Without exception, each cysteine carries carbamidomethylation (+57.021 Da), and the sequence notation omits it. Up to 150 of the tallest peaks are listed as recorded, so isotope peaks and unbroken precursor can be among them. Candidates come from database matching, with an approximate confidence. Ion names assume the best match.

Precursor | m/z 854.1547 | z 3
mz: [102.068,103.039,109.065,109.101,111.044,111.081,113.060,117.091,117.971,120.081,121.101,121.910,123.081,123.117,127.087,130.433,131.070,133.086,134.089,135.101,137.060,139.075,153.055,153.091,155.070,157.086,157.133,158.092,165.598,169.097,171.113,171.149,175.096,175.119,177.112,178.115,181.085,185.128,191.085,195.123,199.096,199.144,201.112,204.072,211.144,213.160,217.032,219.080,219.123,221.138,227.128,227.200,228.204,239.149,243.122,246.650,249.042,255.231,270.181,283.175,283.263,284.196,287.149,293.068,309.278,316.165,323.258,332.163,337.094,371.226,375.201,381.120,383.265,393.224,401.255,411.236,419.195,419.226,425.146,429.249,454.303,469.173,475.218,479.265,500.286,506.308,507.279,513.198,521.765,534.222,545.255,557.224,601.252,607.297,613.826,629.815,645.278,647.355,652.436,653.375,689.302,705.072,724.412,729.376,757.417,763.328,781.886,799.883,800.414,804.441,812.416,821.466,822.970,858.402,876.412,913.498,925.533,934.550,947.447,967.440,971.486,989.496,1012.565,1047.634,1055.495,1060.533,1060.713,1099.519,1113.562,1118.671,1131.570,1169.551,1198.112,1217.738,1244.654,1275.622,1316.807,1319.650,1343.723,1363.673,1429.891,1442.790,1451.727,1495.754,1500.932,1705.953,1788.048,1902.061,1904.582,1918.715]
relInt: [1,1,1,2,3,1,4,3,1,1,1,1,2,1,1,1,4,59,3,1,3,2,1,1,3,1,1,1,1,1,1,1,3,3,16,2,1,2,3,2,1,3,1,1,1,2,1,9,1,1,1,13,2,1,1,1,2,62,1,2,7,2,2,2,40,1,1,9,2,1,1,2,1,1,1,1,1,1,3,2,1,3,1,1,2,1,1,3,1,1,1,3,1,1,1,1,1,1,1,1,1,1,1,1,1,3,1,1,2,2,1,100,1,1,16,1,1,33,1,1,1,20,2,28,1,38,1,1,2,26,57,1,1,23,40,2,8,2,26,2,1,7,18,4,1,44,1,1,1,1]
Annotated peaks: 821.47 y7, 1131.57 b11, 1244.65 b12, 1060.53 b10, 934.55 y8, 1047.63 y9, 1343.72 b13, 1118.67 y10, 1217.74 y11, 989.50 b9, 876.41 b8, 219.08 b2, 332.16 b3, 1316.81 y12, 1442.79 b14, 763.33 b7, 191.09 a2, 199.14 internal VV, 175.12 y1, 185.13 internal AL, 1113.56 b11-H2O, 284.20 internal ALV, 429.25 internal LPAF, 804.44 y7-NH3, 213.16 internal LV, 500.29 internal PAFLA, 270.18 internal VVA, 316.17 internal PAF, 1429.89 y13, 383.27 internal ALVV, 171.15 internal VV-CO, 419.20 b4, 724.41 y6, 169.10 internal PA, 171.11 internal VA, 157.13 internal AL-CO, 411.24 y7++, 393.22 y3, 653.38 y5, 812.42 b8-CH4SO, 506.31 y4, 971.49 b9-H2O, 1500.93 y14, 534.22 b5, 647.36 internal PAFLAF, 158.09 y1-NH3, 479.27 internal FLAF, 858.40 b8-H2O, 120.08 F immonium, 211.14 internal LP
Matches:
1. M(ox)ALSDTQILAALVVALLPAFLAFR - 99%
Molecular formula: C120H198N28O31S
Explained intensity: 56%
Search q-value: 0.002
Protein match: Photosystem I reaction center subunit XII (psaM, P72986)
Location: 1-24
Taxon: Synechocystis sp.

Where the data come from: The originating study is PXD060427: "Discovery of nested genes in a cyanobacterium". The sample material stems from Synechocystis sp. PCC 6803. The study combined ribosome profiling and deep proteomics to identify nested genes in the cyanobacterium Synechocystis sp. PCC 6803. FLAG-tagged proteins, including nested-gene products and their host-gene products, with sfGFP-FLAG as control, were expressed from a rhamnose-inducible plasmid and subjected to anti-FLAG co-immunoprecipitation in triplicate. Recorded for this sample: strain: PCC 6803 wild type; material: cells; genotype: wild type carrying rhamnose-inducible FLAG-tagged protein plasmid; medium: CD medium, high-density cultivation; time: 24 h after rhamnose induction; extract: anti-FLAG co-immunoprecipitation eluate. The proteins had been digested by trypsin. What were the spectra measured on? Q Exactive HF. Fragment peaks have been charge-reduced to 1+ wherever their charge could be determined.